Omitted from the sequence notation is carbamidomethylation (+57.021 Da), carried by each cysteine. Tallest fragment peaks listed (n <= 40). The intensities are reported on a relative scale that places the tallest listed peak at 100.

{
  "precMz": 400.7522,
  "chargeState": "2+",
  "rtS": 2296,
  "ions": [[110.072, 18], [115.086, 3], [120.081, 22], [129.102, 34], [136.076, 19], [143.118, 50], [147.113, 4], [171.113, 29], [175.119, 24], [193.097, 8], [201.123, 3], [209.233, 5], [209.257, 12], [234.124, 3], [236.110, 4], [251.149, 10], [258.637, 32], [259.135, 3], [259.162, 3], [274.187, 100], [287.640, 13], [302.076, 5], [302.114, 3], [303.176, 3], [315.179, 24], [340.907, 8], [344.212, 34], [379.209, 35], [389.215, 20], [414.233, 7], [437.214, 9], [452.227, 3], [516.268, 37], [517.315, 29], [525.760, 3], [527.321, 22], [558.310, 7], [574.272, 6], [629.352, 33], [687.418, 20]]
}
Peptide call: LGIKDVR (confident)
Monoisotopic mass: 799.4916 Da
Backbone bonds with an ion: 6 of 6
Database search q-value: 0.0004
Precursor neutral mass: 799.490 Da
Order taken from the database: none
Fragment annotation:
a2: 143.118
b2: 171.113
y1: 175.119
y4^2+: 259.162
y2: 274.187
y6^2+: 344.212
y3: 389.215
internal GIKD: 414.233
y4: 517.315
b5: 527.321
y6: 687.418

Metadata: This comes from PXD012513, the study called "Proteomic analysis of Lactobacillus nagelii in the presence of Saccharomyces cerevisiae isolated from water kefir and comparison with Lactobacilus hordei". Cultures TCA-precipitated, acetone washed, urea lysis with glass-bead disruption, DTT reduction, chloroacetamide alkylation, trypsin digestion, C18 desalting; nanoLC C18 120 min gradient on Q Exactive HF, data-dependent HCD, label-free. Conditions of this sample: organism: Liquorilactobacillus hordei; strain: TMW 1.1822; material: whole culture cells; treatment: none (single culture); time: 10 hour; medium: water kefir medium. enzyme=trypsin. Instrument: Q Exactive HF; fragmentation: HCD.